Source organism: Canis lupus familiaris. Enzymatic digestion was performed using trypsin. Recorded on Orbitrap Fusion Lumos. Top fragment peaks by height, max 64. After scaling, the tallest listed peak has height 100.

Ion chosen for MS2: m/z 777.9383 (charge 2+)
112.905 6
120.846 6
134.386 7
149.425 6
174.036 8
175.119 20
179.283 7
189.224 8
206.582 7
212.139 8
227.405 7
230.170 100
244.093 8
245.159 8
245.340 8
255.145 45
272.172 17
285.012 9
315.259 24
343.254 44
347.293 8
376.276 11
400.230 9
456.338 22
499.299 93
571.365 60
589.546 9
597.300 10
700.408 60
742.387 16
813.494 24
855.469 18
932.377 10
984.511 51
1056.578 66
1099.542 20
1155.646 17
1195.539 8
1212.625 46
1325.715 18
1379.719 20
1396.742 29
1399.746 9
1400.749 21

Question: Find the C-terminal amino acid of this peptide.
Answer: Arginine, written R.

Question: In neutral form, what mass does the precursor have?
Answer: 1553.862 Da; that is (m/z − 1.00728) times 2.

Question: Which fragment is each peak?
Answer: 175.119 [y1] | 230.170 [intact tag] | 244.093 [int. GAD] | 255.145 [y2-NH3] | 272.172 [y2] | 315.259 [a1] | 343.254 [b1] | 400.230 [y3] | 456.338 [b2] | 499.299 [y4] | 571.365 [b3] | 597.300 [y5-NH3] | 700.408 [b4] | 742.387 [y7] | 813.494 [b5] | 855.469 [y8] | 984.511 [y9] | 1056.578 [b8] | 1099.542 [y10] | 1155.646 [b9] | 1212.625 [y11]

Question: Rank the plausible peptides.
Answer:
#1 (tmt)-ILDEIGADVQPR (99%)